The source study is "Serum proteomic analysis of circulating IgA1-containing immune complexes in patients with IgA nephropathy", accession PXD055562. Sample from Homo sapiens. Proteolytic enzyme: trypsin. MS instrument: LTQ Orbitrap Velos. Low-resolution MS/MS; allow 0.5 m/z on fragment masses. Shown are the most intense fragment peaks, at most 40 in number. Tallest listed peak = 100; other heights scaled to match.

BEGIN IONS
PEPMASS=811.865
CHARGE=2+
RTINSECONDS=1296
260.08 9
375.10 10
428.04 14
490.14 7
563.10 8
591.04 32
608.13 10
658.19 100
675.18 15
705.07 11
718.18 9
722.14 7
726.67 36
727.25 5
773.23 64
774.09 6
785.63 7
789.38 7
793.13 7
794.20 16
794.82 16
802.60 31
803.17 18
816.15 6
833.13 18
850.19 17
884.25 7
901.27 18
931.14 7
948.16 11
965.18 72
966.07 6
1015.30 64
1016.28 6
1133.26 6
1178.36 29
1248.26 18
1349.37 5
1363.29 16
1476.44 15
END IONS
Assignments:
mz,ion
260.08,y2
375.10,y3
490.14,y4
658.19,y6
773.23,y7
901.27,y8
1015.30,y9
1178.36,y10
1349.37,y12
675.18,y12++
726.67,y13++
608.13,b6
722.14,b7
850.19,b8
965.18,b9
1133.26,b11
1248.26,b12
1363.29,b13
1476.44,b14
884.25,y8-NH3
428.04,b5-NH3
591.04,b6-NH3
705.07,b7-NH3
833.13,b8-NH3
948.16,b9-NH3
718.18,y13-H2O++ or y13-NH3++
802.60,precursor-H2O++
774.09,y7 isotope
966.07,b9 isotope
1016.28,y9 isotope
Assignment: GLCGNYNQDPADDLK
Estimated confidence: firm, 99%
Modified residues: none
Molecular formula: C67H103N19O26S
Calculated monoisotopic mass: 1621.7042 Da
Matched intensity: 87%
Cleavages seen: 11 of 14
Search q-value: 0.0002
Species: Homo sapiens
Precursor neutral mass: 1621.715 Da
Order not fixed by the main ion series: G1-L2, G4-N5, P10-A11